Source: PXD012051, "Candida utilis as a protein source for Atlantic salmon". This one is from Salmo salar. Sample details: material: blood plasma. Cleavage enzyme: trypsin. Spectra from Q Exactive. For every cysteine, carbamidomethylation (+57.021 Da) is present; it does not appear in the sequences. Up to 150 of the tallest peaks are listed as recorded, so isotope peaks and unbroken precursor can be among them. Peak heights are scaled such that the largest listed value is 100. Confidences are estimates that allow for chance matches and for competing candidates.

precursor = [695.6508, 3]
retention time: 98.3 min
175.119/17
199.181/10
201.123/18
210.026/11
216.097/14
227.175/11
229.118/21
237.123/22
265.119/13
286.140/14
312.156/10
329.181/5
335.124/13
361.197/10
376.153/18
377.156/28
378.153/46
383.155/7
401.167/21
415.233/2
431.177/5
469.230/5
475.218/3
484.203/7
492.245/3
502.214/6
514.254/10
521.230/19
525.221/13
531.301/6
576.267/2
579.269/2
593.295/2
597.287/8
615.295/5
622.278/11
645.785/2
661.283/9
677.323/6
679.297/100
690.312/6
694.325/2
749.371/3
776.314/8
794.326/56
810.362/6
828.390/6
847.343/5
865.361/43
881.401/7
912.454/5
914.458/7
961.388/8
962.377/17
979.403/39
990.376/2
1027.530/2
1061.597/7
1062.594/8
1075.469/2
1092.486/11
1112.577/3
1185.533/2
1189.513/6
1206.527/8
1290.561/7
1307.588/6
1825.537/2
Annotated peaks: 175.12 (y1) | 201.12 (DL-CO internal) | 216.10 (TN internal) | 229.12 (DL internal) | 237.12 (TY-CO internal) | 265.12 (TY internal) | 286.14 (b3) | 329.18 (TNL internal) | 361.20 (y2) | 383.16 (b4-H2O) | 401.17 (b4) | 492.25 (YTNL internal) | 514.25 (b5) | 521.23 (y3) | 597.29 (b6-H2O) | 615.30 (b6) | 622.28 (y4) | 645.79 (y11-NH3 2+) | 661.28 (y5-H2O) | 679.30 (y5) | 776.31 (y6-H2O) | 794.33 (y6) | 847.34 (y7-H2O) | 865.36 (y7) | 961.39 (y8-H2O) | 962.38 (y8-NH3) | 979.40 (y8) | 1075.47 (y9-NH3) | 1092.49 (y9) | 1189.51 (y10-NH3) | 1206.53 (y10) | 1290.56 (y11-NH3) | 1307.59 (y11)
Likeliest peptide: GDLDLTYTNLNADGTCWR 99%
PTMs: only the fixed ones
Chemical formula: C88H133N25O32S
Intensity explained: 67%
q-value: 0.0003
Order taken from the database: G1-L3